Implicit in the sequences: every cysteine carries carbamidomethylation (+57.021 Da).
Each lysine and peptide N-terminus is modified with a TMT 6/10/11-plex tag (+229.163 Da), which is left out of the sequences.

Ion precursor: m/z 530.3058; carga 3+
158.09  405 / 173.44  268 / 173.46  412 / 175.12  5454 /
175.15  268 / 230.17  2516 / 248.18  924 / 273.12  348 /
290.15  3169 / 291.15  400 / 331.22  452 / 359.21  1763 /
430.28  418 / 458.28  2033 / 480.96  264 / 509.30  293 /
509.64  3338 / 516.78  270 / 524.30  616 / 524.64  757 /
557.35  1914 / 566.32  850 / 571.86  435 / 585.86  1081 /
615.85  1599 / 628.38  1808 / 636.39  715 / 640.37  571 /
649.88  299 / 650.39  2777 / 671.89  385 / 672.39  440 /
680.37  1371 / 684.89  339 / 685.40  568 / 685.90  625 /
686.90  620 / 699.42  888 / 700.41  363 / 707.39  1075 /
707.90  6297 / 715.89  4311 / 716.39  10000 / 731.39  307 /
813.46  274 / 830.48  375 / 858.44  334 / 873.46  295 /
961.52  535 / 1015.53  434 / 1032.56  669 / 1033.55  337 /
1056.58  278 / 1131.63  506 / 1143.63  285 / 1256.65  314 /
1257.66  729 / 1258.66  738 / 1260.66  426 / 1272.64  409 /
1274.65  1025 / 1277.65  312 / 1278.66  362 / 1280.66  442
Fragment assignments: {"y1": 175.12, "y2": 290.15, "y6": 961.52, "y7": 1032.56, "y7²⁺": 516.78, "y8": 1131.63, "y8²⁺": 566.32, "y9²⁺": 615.85, "b1": 359.21, "b2": 458.28, "b3": 557.35, "b4": 628.38, "b5": 699.42, "b6": 813.46, "b7²⁺": 585.86, "b8²⁺": 650.39, "b9²⁺": 707.90, "y1-NH3": 158.09, "y2-NH3": 273.12, "y5-NH3": 873.46, "y7-NH3": 1015.53, "a1": 331.22, "a2": 430.28, "parent-H2O³⁺": 524.30, "parent-NH3³⁺": 524.64, "tag ion": 230.17}
Suggested sequence: EVVAANKEDR (confidence 99%)
Mods: only the fixed ones
Elemental formula: C62[13C]8H119N17[15N]2O22
Calculated mass: 1587.8986 Da
Precursor mass error: -1.9 ppm
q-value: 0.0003
Order not shown by the fragments: none

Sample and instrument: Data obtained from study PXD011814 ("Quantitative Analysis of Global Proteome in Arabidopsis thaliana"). Sampled organism(s): Arabidopsis thaliana. Quantitative proteomics of Arabidopsis thaliana seedlings comparing the gr1 mutant with wild type. Samples were TMT 6-plex labelled, pooled and fractionated by high pH reverse-phase HPLC, so each run is one fraction of the mixed sample. Conditions of this sample: material: seedling. The peptides result from digestion with trypsin. Spectra were acquired by HCD fragmentation; the instrument was Q Exactive.